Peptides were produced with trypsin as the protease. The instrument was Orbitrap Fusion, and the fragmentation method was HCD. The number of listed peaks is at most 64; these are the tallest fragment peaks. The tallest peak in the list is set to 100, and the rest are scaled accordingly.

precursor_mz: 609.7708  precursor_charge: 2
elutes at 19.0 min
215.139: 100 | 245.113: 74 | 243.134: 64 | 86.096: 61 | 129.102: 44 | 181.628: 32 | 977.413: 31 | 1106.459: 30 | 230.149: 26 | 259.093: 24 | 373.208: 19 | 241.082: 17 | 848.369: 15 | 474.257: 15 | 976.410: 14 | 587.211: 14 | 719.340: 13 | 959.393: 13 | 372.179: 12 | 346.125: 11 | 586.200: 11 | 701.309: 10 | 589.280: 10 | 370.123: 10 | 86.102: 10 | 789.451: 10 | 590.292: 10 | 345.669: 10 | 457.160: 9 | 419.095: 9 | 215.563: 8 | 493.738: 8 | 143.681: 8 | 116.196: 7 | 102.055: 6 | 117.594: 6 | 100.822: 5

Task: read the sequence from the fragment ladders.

The 2+ precursor ion, m/z 609.7708, has neutral mass 1217.527 Da.

y ladder (C-terminus first), start = water + proton (19.018):
y2 245.113: +226.095 = a gap consistent with E + P
y3 373.208: +128.095 = K
y4 474.257: +101.049 = T
y5 589.280: +115.023 = D
y? 976.410: +387.130 = a stretch of undetermined residues
End of the y ladder to MH+: 242.12 = a gap consistent with E + L/I, or K + N

Reading the b ions from the N-terminus, with a proton (1.007) as the start:
b2 243.134: +242.127 = a gap consistent with E + L/I, or K + N
b3 372.179: +129.045 = E

Joining the ladders at b 372.179 and y 589.280: 258.08 = maybe E + E

Combined: {242.127}E{258.08}DTK{226.095}. These steps give only the mass of each gap.

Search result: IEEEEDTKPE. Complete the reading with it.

The gap of 242.127 is IE, calculated 242.127.
The gap of 258.08 is EE, calculated 258.085.
The gap of 226.095 is PE, calculated 226.095.
Whole peptide: calculated 1217.530 Da, measured 1217.527.

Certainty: 0.99
Fragment ions: 245.113 [y2], 373.208 [y3], 474.257 [y4], 589.280 [y5], 976.410 [y8], 243.134 [b2], 372.179 [b3], 215.139 [a2], 230.149 [int. TK], 241.082 [int. EE-H2O], 259.093 [int. EE], 346.125 [int. EDT], 86.096 [immonium L/I], 102.055 [immonium E]